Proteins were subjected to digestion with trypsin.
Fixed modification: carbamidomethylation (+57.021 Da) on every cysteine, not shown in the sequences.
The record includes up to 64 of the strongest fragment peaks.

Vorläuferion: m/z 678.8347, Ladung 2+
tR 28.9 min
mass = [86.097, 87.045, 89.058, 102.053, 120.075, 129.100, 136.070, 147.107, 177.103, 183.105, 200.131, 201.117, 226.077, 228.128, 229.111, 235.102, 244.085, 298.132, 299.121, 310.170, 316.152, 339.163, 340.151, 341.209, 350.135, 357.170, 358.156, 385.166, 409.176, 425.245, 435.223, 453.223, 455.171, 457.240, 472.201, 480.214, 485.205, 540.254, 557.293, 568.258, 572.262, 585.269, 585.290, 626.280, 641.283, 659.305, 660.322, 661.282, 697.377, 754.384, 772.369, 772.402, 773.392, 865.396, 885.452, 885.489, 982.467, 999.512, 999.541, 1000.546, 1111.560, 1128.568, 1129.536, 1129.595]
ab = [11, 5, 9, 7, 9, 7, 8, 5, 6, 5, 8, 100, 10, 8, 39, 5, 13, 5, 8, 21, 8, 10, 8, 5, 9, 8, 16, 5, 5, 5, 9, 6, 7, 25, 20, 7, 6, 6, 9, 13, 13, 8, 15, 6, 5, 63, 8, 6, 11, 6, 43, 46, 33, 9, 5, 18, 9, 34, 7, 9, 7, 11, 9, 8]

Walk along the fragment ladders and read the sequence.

The precursor at m/z 678.8347 with charge 2+ has a neutral mass of 1355.655 Da.

y series (read from the C-terminus; start 19.018, water plus a proton):
y1 147.107: +128.089 = K
y2 310.170: +163.063 = Y
y3 457.240: +147.070 = F
y4 572.262: +115.022 = D
y5 659.305: +87.043 = S
y6 772.402: +113.097 = L/I
y7 885.489: +113.087 = L/I
y9 1128.568: +243.079 = perhaps D + Q, or E + N (order unknown)
What remains between the final y ion and the whole peptide (MH+)? 228.09 = perhaps D + L/I, or E + V, or M + P, or N + N (order unknown)

Here is the b series, read from the N-terminus and starting from a proton (1.007):
b2 229.111: +228.104 = perhaps D + L/I, or E + V, or M + P, or N + N (order unknown)
b3 358.156: +129.045 = E
b4 472.201: +114.045 = N
b5 585.290: +113.089 = L/I

Partial sequence: [gap 228.104]ENLLSDFYK. Read L as L or I.

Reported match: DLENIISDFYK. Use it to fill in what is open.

228.104 = DL (calculated 228.111)
Peptide mass: 1355.661 Da (calculated).

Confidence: confident
Annotated peaks: y1 = 147.107, y2 = 310.170, y3 = 457.240, y4 = 572.262, y5 = 659.305, y6 = 772.402, y7 = 885.489, y8 = 999.512, y9 = 1128.568, b2 = 229.111, b3 = 358.156, b4 = 472.201, b5 = 585.290, y1-H2O = 129.100, y5-H2O = 641.283, y6-H2O = 754.384, y8-NH3 = 982.467, y9-NH3 = 1111.560, b3-H2O = 340.151, b4-NH3 = 455.171, b5-NH3 = 568.258, a2 = 201.117, a5 = 557.293, internal-ISD = 316.152, internal-LEN-H2O = 339.163, internal-SDF = 350.135, internal-LEN = 357.170, imm(L/I) = 86.097, imm(E) = 102.053